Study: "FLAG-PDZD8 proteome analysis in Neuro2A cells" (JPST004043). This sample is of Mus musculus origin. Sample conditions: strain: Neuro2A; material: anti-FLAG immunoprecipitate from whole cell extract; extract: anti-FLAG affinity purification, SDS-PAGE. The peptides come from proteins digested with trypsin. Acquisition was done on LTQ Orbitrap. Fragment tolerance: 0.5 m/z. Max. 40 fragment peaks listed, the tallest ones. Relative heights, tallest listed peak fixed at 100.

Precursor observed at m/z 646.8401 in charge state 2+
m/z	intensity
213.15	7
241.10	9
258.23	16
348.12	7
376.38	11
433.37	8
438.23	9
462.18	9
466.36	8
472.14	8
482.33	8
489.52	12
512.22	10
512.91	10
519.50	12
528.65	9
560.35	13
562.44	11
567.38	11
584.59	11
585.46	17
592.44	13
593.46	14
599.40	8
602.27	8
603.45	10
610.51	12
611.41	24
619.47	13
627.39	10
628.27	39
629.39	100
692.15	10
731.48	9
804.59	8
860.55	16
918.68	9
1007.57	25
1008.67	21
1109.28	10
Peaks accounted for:
376.38,y_3
489.52,y_4
731.48,y_6
860.55,y_7
1007.57,y_8
433.37,b_3
562.44,b_4
804.59,b_6
584.59,y_5-18
585.46,y_5-17
258.23,a_2
Candidates, best first:
* (+57.02)-VEFEELLQTK - leaning, 75%
Precursor neutral mass: 1291.666 Da